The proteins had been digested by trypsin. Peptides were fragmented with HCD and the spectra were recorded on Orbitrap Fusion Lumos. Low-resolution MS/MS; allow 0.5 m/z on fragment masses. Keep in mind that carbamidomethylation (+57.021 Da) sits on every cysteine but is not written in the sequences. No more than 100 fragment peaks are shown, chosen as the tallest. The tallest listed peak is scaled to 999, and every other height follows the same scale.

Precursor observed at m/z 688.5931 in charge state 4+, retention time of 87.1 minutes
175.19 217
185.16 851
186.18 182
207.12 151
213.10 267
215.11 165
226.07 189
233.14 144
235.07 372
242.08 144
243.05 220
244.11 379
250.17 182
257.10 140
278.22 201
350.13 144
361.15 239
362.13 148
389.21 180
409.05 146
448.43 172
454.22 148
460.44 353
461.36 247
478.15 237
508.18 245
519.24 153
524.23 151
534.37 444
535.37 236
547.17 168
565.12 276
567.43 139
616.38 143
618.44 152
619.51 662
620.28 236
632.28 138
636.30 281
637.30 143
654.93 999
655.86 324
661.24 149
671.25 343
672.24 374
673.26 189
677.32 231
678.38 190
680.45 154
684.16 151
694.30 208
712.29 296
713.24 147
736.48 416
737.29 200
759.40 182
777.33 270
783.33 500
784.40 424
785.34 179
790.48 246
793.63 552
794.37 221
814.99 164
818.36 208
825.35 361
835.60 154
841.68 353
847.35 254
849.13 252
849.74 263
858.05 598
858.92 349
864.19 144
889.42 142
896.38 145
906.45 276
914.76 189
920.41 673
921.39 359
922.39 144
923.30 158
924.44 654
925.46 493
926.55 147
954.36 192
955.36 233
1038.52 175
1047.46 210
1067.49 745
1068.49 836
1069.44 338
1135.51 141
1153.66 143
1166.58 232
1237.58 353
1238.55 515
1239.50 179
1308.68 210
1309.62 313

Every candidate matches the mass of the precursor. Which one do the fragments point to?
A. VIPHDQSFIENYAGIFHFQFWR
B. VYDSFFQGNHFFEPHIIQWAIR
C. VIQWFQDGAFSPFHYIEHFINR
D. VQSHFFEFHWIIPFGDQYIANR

VIPHDQSFIENYAGIFHFQFWR (A). Series b and y, matched ions: 25 for A, 14 for B, 7 for C and 5 for D.

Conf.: 0.99
Peak labels: y(1) 175.19, a(2) 185.16, b(2) 213.10, y(2) 361.15, b(7) 2+ 389.21, y(3) 508.18, b(9) 2+ 519.24, y(7) 2+ 534.37, y(9) 2+ 619.51, y(4) 636.30, y(4) isotope 637.30, y(10) 2+ 654.93, precursor-H2O 4+ 684.16, y(11) 2+ 736.48, b(7) 777.33, y(5) 783.33, y(12) 2+ 793.63, y(13) 2+ 858.05, b(8)-H2O 906.45, y(14) 2+ 914.76, y(6) 920.41, y(6) isotope 921.39, b(8) 924.44, b(8) isotope 925.46, y(7) 1067.49, b(10) 1166.58, y(9) 1237.58, y(10) 1308.68